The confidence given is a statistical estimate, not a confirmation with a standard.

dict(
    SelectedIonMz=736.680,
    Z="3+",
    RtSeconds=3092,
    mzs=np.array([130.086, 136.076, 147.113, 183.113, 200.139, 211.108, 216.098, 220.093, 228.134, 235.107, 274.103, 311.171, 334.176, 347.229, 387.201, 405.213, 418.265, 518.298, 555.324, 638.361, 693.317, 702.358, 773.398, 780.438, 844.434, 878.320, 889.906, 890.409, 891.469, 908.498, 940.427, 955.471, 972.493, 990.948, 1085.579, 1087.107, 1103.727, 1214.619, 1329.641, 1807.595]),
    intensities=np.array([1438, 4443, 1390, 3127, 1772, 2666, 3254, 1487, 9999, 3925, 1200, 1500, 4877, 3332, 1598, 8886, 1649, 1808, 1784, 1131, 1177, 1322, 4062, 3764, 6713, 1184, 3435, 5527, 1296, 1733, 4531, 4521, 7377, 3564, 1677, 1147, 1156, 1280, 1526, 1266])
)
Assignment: INTTGDYNDEIQAAM[Oxidation]HASIK (prob. 99%)
PTMs: oxidation on M15; Molecular formula: C92H146N26O35S; Monoisotopic mass: 2207.0165 Da; Explained intensity: 74%; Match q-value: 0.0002; Protein match: ATP synthase subunit alpha (atpA, A0A2K8UG47); Protein positions: 491-510; Observed mass: 2207.018 Da; Order not fixed by the main ion series: I1-N2, G5-N8, S18-I19
Assignments: 228.134 -> b(2) | 972.493 -> y(9) | 844.434 -> y(8) | 890.409 -> y(16) 2+ iso1 | 940.427 -> y(17) 2+ | 955.471 -> y(9)-NH3 | 136.076 -> immonium Y | 773.398 -> y(7) | 780.438 -> y(8)-CH4SO | 990.948 -> y(18) 2+ | 889.906 -> y(16) 2+ | 347.229 -> y(3) | 216.098 -> NT internal | 211.108 -> b(2)-NH3 | 555.324 -> y(5) | 200.139 -> a(2) | 908.498 -> y(9)-CH4SO | 1085.579 -> y(10) | 418.265 -> y(4) | 387.201 -> y(7) 2+ | 1329.641 -> y(12) | 311.171 -> b(3)-H2O | 130.086 -> y(1)-NH3 | 147.113 -> y(1) | 702.358 -> y(6) | 1214.619 -> y(11) | 274.103 -> TGD internal | 638.361 -> y(6)-CH4SO

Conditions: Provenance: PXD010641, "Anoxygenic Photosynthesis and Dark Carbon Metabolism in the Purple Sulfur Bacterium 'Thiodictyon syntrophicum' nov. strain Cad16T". Organism(s): Candidatus Thiodictyon syntrophicum str. Cad16. Experimental condition: strain: Cad16T; genome: GCA_002813775.1; material: cells from in situ dialysis bag culture; medium: autotrophic Pfennig's medium II; setting: Lake Cadagno chemocline, in situ. The protease used was trypsin. Acquired on Q Exactive with HCD.